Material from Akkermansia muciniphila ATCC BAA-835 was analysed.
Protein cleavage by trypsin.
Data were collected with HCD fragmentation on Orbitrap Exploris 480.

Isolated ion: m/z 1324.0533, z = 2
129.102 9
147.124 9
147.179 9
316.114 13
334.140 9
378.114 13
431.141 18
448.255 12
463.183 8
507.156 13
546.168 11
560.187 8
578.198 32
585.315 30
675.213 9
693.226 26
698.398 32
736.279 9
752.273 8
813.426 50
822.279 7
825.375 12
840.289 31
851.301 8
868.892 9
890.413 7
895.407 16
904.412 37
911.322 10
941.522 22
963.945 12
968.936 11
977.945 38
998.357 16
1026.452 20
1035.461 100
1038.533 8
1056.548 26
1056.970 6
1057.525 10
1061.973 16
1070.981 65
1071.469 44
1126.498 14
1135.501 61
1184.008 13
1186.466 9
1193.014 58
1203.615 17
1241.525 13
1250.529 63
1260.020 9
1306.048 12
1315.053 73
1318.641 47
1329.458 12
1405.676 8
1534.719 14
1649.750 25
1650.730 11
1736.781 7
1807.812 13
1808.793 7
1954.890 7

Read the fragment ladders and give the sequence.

The 2+ precursor ion, m/z 1324.0533, has neutral mass 2646.092 Da.

The y ladder begins at 19.018 (water plus a proton) and is read from the C-terminus:
y(n) 378.114: +359.096 = a stretch that the mass alone does not identify
y(n) 507.156: +129.042 = E
y(n) 578.198: +71.042 = A
y(n) 693.226: +115.028 = D
y(n) 840.289: +147.063 = F
y(n) 911.322: +71.033 = A
y(n) 998.357: +87.035 = S
y(n) 1329.458: +331.101 = a stretch that the mass alone does not identify
Gap from the last y ion to MH+: 1317.64 = a stretch that the mass alone does not identify

b ladder from the N-terminus, baseline proton = 1.007:
b(n) 448.255: +447.248 = a stretch that the mass alone does not identify
b(n) 585.315: +137.060 = H
b(n) 698.398: +113.083 = L/I
b(n) 813.426: +115.028 = D
b(n) 941.522: +128.096 = K
b(n) 1056.548: +115.026 = D
b(n) 1203.615: +147.067 = F
b(n) 1318.641: +115.026 = D
b(n) 1405.676: +87.035 = S
b(n) 1534.719: +129.043 = E
b(n) 1649.750: +115.031 = D
b(n) 1736.781: +87.031 = S
b(n) 1807.812: +71.031 = A
b(n) 1954.890: +147.078 = F

Partial sequence: (447.248 Da)HLDKDFDSEDSAFDAE(359.096 Da). L = Leu or Ile.

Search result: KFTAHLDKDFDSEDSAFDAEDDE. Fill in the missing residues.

447.248: KFTA, 447.248 by calculation
359.096: DDE, 359.096 by calculation
Calculated mass 2646.088 Da; observed 2646.092 Da.

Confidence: 99%
Peak annotations:
- b18^2, 1035.46
- precursor-H2O^2, 1315.05
- b19^2, 1070.98
- b22^2, 1250.53
- b20^2, 1135.50
- b21^2, 1193.01
- b7, 813.43
- b11, 1318.64
- b17^2, 977.95
- b16^2, 904.41
- b6, 698.40
- y5, 578.20
- y7, 840.29
- b5, 585.32
- b9, 1056.55
- y6, 693.23
- b14, 1649.75
- b8, 941.52
- b18-H2O^2, 1026.45
- int. DAED, 431.14
- b10, 1203.62
- b16-H2O^2, 895.41
- y9, 998.36
- b19-H2O^2, 1061.97
- b13, 1534.72
- b20-H2O^2, 1126.50
- b16, 1807.81
- b22-H2O^2, 1241.53
- b21-H2O^2, 1184.01
- int. DAE, 316.11
- y3, 378.11
- y4, 507.16
- y12, 1329.46
- b4, 448.26
- b14^2, 825.38
- b17-H2O^2, 968.94
- y8, 911.32
- b15^2, 868.89
- y21^2, 1186.47
- y6-H2O, 675.21
- int. AFD, 334.14
- int. FDAE, 463.18
- b9-H2O, 1038.53
- b12, 1405.68
- y5-H2O, 560.19
- b17, 1954.89
- b15, 1736.78
- y7-H2O, 822.28